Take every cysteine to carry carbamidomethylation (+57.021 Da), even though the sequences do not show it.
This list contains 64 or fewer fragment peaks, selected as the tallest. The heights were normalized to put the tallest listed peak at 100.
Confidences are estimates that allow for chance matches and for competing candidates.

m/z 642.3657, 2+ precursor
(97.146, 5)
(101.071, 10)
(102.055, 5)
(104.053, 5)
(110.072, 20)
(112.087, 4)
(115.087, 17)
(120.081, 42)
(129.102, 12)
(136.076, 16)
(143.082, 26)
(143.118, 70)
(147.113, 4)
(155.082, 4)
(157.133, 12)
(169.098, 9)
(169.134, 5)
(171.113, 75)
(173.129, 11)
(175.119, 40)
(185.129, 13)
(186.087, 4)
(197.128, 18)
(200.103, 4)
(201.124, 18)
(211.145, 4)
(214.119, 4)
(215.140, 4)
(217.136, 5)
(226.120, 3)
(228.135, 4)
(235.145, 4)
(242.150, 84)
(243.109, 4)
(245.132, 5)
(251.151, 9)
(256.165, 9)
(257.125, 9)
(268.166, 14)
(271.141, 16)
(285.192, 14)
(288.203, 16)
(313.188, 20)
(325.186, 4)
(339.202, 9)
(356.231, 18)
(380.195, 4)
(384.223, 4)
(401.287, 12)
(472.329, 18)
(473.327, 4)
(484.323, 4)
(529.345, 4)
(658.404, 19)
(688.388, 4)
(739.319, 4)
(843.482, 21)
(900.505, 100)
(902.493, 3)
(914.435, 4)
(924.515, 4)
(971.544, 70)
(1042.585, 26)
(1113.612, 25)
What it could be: {"GIAAAGGQWAILR": 0.99}
Monoisotopic mass: 1282.7146 Da
Precursor mass error: +1.7 ppm
Intensity explained: 74%
Bonds covered: 10 of 12
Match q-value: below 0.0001
From protein: dTDP-4-dehydrorhamnose reductase (Pden_2120, A1B3W8)
Neutral mass: 1282.717 Da
Order not shown by the fragments: G1-I2, G7-Q8
Ion assignments:
y1+: 175.119
y2+: 288.203
y3+: 401.287
y4+: 472.329
y5+: 658.404
y7+: 843.482
y8+: 900.505
y9+: 971.544
y10+: 1042.585
y11+: 1113.612
b2+: 171.113
b3+: 242.150
b4+: 313.188
b5+: 384.223
a2+: 143.118
a4+: 285.192
a5+: 356.231
int AA-CO: 115.087
int AA: 143.082
int IA-CO: 157.133
int IA: 185.129
int GQ: 186.087
int AAG: 200.103
int AAA: 214.119
int GGQ: 243.109
int IAA: 256.165
int AAGG: 257.125
int AAAG: 271.141
immonium Q: 101.071
immonium R-NH3: 112.087

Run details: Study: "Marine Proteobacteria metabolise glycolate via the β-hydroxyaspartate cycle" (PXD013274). The sample analysed here came from Paracoccus denitrificans PD1222. The sample: strain: PD1222; material: cells; time: mid-exponential phase; extract: SDS lysate, tryptic peptides (SP3). Enzymatic digestion was performed using trypsin. Instrument: Q Exactive.